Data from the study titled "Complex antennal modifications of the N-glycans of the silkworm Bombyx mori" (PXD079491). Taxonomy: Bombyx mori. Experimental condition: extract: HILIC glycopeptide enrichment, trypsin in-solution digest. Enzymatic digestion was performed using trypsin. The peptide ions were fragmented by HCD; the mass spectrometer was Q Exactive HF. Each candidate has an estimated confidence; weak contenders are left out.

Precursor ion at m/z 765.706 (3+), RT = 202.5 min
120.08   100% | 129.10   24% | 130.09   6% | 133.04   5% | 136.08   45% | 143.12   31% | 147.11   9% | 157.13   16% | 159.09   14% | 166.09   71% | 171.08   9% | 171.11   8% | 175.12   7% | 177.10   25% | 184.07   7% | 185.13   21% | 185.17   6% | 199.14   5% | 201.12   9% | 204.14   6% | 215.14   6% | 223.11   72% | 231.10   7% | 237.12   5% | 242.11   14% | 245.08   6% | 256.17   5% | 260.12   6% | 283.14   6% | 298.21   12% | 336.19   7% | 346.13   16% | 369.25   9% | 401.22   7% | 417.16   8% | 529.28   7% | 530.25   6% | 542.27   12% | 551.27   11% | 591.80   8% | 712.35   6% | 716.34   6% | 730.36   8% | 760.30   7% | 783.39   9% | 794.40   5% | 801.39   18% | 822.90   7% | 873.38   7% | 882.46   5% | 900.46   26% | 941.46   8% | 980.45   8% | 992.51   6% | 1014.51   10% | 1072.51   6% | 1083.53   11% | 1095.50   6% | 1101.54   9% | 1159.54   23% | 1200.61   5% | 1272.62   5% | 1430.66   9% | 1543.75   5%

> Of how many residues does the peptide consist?
Its length is 23 residues.

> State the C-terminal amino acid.
Phenylalanine, F.

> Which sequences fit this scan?
1. LALAC[Carbamidomethyl]GGSAVNSVDDLTEDALGF: 0.99

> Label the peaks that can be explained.
120.08: imm F
133.04: imm C(cam)
143.12: internal AV-CO
157.13: a(2)
166.09: y(1)
171.11: internal AV
185.13: b(2)
215.14: internal LT
223.11: y(2)
231.10: internal TE
245.08: internal ED
256.17: internal ALA
298.21: b(3)
336.19: y(3)
346.13: internal TED
369.25: b(4)
417.16: internal SVDD
529.28: b(5)
712.35: b(8)-H2O
730.36: b(8)
783.39: b(9)-H2O
801.39: b(9)
882.46: b(10)-H2O
900.46: b(10)
980.45: y(9)
1014.51: b(11)
1083.53: b(12)-H2O
1101.54: b(12)
1200.61: b(13)
1430.66: b(15)
1543.75: b(16)